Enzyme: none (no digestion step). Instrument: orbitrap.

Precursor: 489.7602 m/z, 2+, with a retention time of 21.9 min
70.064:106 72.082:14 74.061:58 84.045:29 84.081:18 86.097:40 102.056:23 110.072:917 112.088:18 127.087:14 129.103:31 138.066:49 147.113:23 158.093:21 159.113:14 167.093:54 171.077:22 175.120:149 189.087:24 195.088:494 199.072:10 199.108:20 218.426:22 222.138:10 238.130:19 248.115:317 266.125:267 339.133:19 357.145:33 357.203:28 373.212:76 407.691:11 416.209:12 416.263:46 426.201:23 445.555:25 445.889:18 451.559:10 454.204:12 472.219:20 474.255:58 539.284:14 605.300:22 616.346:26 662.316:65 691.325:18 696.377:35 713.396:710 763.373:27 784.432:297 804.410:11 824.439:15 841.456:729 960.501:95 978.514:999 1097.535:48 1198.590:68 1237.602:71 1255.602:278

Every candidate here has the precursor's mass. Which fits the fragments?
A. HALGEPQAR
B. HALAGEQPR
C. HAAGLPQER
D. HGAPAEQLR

Answer: D
Count the b and y ions that match: 4 for A, 3 for B, 3 for C and 11 for D.

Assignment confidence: near certain, 99%
Assignments:
mz,ion
70.064,immonium P
84.045,immonium E-H2O
86.097,immonium L/I
102.056,immonium E
110.072,immonium H
112.088,immonium R-NH3
158.093,y1-NH3
167.093,a2
175.120,y1
195.088,b2
238.130,a3
248.115,b3-H2O
266.125,b3
357.203,y6++
416.209,b5-H2O
416.263,y3
426.201,PAEQ internal
539.284,PAEQL internal
616.346,y5
691.325,b7
696.377,y6-NH3
713.396,y6
784.432,y7
804.410,b8
824.439,y8-NH3
841.456,y8
978.514,precursor